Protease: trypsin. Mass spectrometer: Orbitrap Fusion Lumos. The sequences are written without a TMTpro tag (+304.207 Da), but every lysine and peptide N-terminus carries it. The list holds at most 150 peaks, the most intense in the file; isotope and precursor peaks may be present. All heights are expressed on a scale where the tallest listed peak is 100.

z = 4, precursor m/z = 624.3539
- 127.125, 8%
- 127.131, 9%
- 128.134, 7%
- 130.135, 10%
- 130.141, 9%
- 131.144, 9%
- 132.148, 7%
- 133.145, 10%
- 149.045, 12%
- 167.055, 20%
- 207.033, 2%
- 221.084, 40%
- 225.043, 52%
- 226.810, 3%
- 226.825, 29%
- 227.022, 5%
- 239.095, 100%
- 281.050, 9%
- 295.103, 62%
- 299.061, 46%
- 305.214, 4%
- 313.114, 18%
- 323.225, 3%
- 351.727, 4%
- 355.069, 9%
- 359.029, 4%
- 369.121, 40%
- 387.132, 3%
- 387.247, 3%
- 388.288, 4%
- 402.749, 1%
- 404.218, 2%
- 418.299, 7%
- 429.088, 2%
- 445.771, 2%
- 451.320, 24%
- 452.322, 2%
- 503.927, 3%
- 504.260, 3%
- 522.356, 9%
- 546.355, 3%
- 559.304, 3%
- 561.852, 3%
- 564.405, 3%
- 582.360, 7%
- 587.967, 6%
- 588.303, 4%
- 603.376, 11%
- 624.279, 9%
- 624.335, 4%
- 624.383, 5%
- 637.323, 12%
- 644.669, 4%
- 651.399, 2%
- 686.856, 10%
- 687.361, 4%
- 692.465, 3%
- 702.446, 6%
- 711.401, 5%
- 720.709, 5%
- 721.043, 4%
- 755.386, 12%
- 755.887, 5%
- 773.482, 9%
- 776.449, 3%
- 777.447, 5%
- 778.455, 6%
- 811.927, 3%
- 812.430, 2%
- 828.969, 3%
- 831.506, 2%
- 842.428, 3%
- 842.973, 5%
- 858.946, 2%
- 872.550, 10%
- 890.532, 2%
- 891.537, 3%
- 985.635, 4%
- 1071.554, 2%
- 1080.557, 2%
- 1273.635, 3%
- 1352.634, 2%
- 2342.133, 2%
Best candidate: LAGGVAVIHVGAPSEVEMK with a sodium ion in place of a proton (+21.982 Da) (unlocalised) (strong)
Species: Bdellovibrio bacteriovorus; Measured neutral mass: 2493.386 Da
Assigned peaks:
- y1, 451.32
- y2, 582.36
- y3, 711.40
- y9, 1273.64
- y9^2+, 637.32
- y10^2+, 686.86
- y11^2+, 755.39
- y11^3+, 503.93
- y12^2+, 811.93
- b1, 418.30
- b3, 546.36
- b4, 603.38
- b5, 702.45
- b6, 773.48
- b7, 872.55
- b8, 985.64
- b9^2+, 561.85
- b15^2+, 842.97
- cleaved tag, 305.21
- reporter ion, 127.13
- reporter ion, 127.13
- reporter ion, 128.13
- reporter ion, 130.14
- reporter ion, 130.14
- reporter ion, 131.14
- reporter ion, 132.15
- reporter ion, 133.15
- y1 isotope, 452.32
- y11^3+ isotope, 504.26
- y10^2+ isotope, 687.36
- y11^2+ isotope, 755.89
- y12^2+ isotope, 812.43